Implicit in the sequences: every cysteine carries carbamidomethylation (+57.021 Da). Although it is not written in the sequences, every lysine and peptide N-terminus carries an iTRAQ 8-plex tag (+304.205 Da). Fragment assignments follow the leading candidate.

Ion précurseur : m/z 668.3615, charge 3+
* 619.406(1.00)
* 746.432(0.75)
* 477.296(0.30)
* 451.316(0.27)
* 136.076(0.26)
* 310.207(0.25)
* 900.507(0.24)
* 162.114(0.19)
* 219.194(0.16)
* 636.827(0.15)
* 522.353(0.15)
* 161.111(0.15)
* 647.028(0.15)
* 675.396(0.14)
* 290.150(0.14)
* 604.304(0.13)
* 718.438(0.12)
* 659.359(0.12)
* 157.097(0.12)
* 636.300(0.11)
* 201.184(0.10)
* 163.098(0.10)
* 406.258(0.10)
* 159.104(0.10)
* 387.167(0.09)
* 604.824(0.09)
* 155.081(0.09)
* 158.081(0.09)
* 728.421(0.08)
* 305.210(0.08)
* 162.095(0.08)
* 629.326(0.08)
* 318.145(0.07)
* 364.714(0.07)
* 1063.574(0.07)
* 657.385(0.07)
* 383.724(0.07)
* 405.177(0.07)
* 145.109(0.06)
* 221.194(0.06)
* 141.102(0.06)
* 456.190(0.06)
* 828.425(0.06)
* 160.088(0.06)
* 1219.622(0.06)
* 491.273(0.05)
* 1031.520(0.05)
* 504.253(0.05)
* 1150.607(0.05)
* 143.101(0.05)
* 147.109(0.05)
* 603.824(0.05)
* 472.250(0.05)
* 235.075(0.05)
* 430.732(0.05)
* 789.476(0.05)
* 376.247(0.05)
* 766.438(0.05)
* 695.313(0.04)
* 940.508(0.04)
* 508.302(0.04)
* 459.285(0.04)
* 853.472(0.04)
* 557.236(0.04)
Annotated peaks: 619.406 = y3, 746.432 = b5, 477.296 = b2, 451.316 = y1, 136.076 = imm. Y, 310.207 = y3^2+, 900.507 = b7, 522.353 = y2, 647.028 = parent-CH4SO^3+, 675.396 = b4, 718.438 = a5, 406.258 = b1, 155.081 = internal-PG, 728.421 = b5-H2O, 305.210 = tag ion, 629.326 = y9^2+, 318.145 = internal-PGY, 1063.574 = b8, 657.385 = b4-H2O, 383.724 = y4^2+, 405.177 = internal-PGYS, 1219.622 = b10-H2O, 1150.607 = b9, 235.075 = internal-SM(+15.99), 789.476 = y5-CH4SO, 766.438 = y4, 940.508 = y6, 459.285 = b2-H2O, 853.472 = y5
Interpretation: TAPTAPGYSSM(+15.99)PAK
Confidence: confident, 99%
Modified residues: oxidation on M11
Explained intensity: 62%
Protein match: Uncharacterized protein (PHATRDRAFT_49957, B7GCF7)
Species: Phaeodactylum tricornutum
Precursor neutral mass: 2002.063 Da
Termini: one end was not made by the enzyme
Residues the ladder does not order: P3-T4, P6-G7

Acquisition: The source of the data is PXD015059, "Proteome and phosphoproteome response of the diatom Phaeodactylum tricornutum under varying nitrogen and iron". organism=Phaeodactylum tricornutum. Sample details: material: cells. Protease: trypsin. For these measurements the instrument was LTQ Orbitrap Velos.